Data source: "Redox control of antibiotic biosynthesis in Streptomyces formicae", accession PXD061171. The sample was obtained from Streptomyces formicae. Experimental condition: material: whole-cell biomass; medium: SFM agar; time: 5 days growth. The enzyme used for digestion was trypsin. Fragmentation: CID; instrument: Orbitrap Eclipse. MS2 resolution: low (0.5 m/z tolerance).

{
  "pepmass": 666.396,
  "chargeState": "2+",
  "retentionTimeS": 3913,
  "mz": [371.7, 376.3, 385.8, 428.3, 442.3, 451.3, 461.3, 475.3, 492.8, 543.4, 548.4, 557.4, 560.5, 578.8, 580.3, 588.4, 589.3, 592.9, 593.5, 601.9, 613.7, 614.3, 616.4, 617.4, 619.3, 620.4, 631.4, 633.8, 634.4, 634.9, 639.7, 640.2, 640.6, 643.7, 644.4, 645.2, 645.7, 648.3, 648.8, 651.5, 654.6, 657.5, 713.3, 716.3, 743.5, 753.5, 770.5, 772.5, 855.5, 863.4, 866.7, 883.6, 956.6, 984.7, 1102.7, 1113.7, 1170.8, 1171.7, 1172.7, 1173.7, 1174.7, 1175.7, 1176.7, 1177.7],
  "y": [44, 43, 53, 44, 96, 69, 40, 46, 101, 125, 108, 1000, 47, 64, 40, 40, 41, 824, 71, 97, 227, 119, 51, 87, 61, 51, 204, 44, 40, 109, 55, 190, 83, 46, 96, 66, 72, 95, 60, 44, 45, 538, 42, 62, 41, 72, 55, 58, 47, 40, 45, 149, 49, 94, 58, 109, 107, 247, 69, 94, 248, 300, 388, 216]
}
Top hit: [TMTpro]-RVPIITEAE
Reliability: 0.99
Explained intensity: 36% | Backbone bonds with an ion: 7 of 8 | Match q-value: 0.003 | Observed mass: 1330.777 Da | Termini: one end was not made by the enzyme | Order not shown by the fragments: P3-I4
Fragment annotation: 442.3 b5²⁺ | 461.3 b1 | 543.4 b2-NH3 | 557.4 b7²⁺ | 560.5 b2 | 592.9 b8²⁺ | 640.6 b3-NH3 | 753.5 b4-NH3 | 770.5 b4 | 772.5 y7 | 866.7 b5-NH3 | 883.6 b5 | 956.6 a6 | 984.7 b6 | 1113.7 b7